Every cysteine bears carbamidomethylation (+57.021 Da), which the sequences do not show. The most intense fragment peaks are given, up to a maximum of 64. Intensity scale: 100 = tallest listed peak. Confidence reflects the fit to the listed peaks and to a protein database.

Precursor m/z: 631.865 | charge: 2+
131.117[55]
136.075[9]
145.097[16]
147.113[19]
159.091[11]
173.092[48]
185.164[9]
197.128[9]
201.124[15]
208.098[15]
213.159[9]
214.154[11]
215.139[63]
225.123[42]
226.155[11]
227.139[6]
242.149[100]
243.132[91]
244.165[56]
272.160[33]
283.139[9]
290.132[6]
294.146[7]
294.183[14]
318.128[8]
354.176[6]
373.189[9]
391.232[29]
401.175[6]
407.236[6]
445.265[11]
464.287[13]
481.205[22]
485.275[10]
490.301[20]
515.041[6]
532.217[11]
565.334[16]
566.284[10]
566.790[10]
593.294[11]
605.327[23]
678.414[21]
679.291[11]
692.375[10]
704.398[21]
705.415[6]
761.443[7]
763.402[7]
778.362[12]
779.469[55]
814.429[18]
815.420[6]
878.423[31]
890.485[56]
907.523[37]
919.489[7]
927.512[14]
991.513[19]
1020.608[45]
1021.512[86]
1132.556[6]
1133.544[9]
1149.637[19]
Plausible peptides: {"IEIQTLTGLFK": "90%"}
Intensity explained: 39%; Neutral mass: 1261.715 Da; Order taken from the database: G8-L9
Ion assignments:
131.117[55] = unknown
136.075[9] = unknown
145.097[16] = unknown
147.113[19] = y_1
159.091[11] = unknown
173.092[48] = unknown
185.164[9] = unknown
197.128[9] = unknown
201.124[15] = unknown
208.098[15] = unknown
213.159[9] = unknown
214.154[11] = unknown
215.139[63] = a_2
225.123[42] = b_2-H2O
226.155[11] = unknown
227.139[6] = unknown
242.149[100] = unknown
243.132[91] = b_2
244.165[56] = unknown
272.160[33] = internal-LTG
283.139[9] = unknown
290.132[6] = unknown
294.146[7] = unknown
294.183[14] = y_2
318.128[8] = unknown
354.176[6] = unknown
373.189[9] = unknown
391.232[29] = unknown
401.175[6] = unknown
407.236[6] = unknown
445.265[11] = y_8-H2O++
464.287[13] = y_4
481.205[22] = unknown
485.275[10] = unknown
490.301[20] = unknown
515.041[6] = unknown
532.217[11] = unknown
565.334[16] = y_5
566.284[10] = unknown
566.790[10] = unknown
593.294[11] = unknown
605.327[23] = unknown
678.414[21] = y_6
679.291[11] = unknown
692.375[10] = unknown
704.398[21] = unknown
705.415[6] = unknown
761.443[7] = y_7-H2O
763.402[7] = unknown
778.362[12] = unknown
779.469[55] = y_7
814.429[18] = unknown
815.420[6] = unknown
878.423[31] = unknown
890.485[56] = y_8-NH3
907.523[37] = y_8
919.489[7] = unknown
927.512[14] = unknown
991.513[19] = unknown
1020.608[45] = y_9
1021.512[86] = unknown
1132.556[6] = unknown
1133.544[9] = unknown
1149.637[19] = y_10

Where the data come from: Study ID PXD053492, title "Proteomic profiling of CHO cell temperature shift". Taxon: Cricetulus griseus. The sample: strain: CHO-K1 (monoclonal antibody producing); material: cells; medium: SFM-II; treatment: temperature shift to 31 °C. Digest: trypsin. Fragment spectra were generated by HCD and measured on Orbitrap Eclipse.